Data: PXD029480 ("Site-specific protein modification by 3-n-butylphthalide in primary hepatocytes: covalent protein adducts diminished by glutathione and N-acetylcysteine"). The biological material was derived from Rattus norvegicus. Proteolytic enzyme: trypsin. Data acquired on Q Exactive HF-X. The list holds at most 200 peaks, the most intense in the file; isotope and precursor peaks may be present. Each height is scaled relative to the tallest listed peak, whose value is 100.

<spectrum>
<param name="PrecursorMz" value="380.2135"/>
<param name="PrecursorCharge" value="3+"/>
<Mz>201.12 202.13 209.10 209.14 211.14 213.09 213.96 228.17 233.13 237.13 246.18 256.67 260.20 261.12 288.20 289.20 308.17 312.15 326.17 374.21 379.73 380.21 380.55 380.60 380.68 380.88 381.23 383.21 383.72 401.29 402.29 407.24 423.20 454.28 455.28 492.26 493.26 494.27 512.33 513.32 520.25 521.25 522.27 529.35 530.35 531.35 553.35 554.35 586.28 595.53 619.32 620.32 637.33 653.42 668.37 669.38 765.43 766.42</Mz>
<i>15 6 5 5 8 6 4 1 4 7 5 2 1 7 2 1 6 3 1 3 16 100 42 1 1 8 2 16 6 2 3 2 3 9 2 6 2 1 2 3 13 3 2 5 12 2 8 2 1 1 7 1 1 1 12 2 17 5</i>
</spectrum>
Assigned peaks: 380.21 -> precursor^3+; 765.43 -> y7; 383.21 -> y7^2+; 520.25 -> internal PDVAH; 668.37 -> y6; 454.28 -> y4; 553.35 -> y5; 261.12 -> b2; 619.32 -> internal PDVAHV; 308.17 -> internal VAH; 246.18 -> y2; 233.13 -> a2; 374.21 -> b3; 423.20 -> internal DVAH; 521.25 -> internal PDVAH M+1; 455.28 -> y4 M+1; 407.24 -> internal VAHV; 554.35 -> y5 M+1; 586.28 -> b5; 620.32 -> internal PDVAHV M+1; 228.17 -> y2-18; 326.17 -> y6-17^2+
ID: YPLPDVAHVK
P(correct): 0.99
Precursor error: +0.4 ppm; Bond coverage: 6 of 9; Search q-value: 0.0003; Protein match: Cytochrome c oxidase subunit 4 isoform 1, mitochondrial (Cox4i1, P10888); Organism: Rattus norvegicus; Cleavage: one end was not made by the enzyme; Stretches of unproven order: Y1-P2, A7-H8, V9-K10